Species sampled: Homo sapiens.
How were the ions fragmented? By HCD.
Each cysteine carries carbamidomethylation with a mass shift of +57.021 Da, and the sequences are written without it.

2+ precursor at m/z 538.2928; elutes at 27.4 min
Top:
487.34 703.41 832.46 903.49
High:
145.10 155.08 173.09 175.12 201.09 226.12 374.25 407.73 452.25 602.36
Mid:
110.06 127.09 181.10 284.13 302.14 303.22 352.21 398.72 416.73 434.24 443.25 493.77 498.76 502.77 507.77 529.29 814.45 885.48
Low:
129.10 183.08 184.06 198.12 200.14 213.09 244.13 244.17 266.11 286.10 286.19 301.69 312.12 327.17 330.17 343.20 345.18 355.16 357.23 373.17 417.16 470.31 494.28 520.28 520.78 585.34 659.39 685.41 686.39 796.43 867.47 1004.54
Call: ATAETDLAKR (0.99)
Intensity explained: 90%
Source protein: Protein disulfide-isomerase A4 (PDIA4, P13667)
Residues: 237-246
Organism: Homo sapiens
Observed mass: 1074.571 Da
Residues whose order the peaks leave open: none
Peak labels: y1 = 175.12; y2 = 303.22; y3 = 374.25; y4 = 487.34; y5 = 602.36; y5(2+) = 301.69; y6 = 703.41; y6(2+) = 352.21; y7 = 832.46; y7(2+) = 416.73; y8 = 903.49; y8(2+) = 452.25; y9 = 1004.54; y9(2+) = 502.77; b2 = 173.09; b3 = 244.13; b4 = 373.17; y2-17 = 286.19; y3-17 = 357.23; y4-17 = 470.31; y5-17 = 585.34; y6-18 = 685.41; y6-17 = 686.39; y6-18(2+) = 343.20; y7-18 = 814.45; y7-18(2+) = 407.73; y8-18 = 885.48; y8-18(2+) = 443.25; y9-18(2+) = 493.77; b2-18 = 155.08; b3-18 = 226.12; b4-18 = 355.16; a2 = 145.10; a4 = 345.18; precursor-18(2+) = 529.29; internal AE-18 = 183.08; internal AK = 200.14; internal AE = 201.09; internal TAE-18 = 284.13; internal TAE = 302.14; internal TDL = 330.17; internal AETD = 417.16